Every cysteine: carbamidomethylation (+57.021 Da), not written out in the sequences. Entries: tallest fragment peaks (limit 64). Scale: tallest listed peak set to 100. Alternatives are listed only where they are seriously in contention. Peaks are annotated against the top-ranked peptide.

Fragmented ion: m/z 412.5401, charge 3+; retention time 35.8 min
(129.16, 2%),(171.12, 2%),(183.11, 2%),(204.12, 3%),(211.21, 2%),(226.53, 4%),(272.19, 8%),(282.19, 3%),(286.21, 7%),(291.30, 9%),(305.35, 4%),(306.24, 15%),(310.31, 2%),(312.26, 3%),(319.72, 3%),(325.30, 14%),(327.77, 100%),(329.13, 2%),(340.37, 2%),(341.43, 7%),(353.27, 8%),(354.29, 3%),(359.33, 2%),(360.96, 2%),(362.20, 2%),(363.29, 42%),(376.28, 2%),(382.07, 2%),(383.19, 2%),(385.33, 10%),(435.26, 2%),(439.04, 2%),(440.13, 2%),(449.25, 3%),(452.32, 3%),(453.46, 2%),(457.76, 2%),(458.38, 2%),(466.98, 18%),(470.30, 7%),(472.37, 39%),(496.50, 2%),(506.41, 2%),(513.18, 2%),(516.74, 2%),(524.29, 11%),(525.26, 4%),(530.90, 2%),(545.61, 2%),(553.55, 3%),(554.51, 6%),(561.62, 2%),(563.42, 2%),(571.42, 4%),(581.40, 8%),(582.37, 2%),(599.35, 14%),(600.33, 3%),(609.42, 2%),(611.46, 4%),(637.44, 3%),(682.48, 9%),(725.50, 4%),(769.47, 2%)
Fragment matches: 466.98 y8^2 | 599.35 y5 | 524.29 b4 | 385.33 y7^2 | 291.30 y5-H2O^2 | 286.21 b2-H2O | 470.30 y4 | 525.26 b4 13C | 637.44 b5 | 452.32 y4-H2O | 204.12 y2 | 449.25 b3-H2O | 600.33 y5 13C | 129.16 y1-H2O | 530.90 y9^2 | 769.47 y7
Possible identities:
#1 (fo)-FKYGIEEHGK (fairly high)
PTMs: formylation on the N-terminus; Molecular formula: C57H82N14O17; Precursor error: +0.2 ppm; Backbone bonds with an ion: 7 of 9; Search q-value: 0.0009; Source protein: Gap junction alpha-1 protein (Gja1, P08050); Position in protein: 135-144; Protein's organism: Rattus norvegicus

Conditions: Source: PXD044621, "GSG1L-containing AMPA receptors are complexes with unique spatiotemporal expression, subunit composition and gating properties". Species sampled: Rattus norvegicus. Experimental condition: material: brain membranes; extract: affinity purified protein complexes, in-gel tryptic digest. Proteolysis: trypsin. The data come from LTQ Orbitrap Elite. MS2 resolution: low (0.5 m/z tolerance).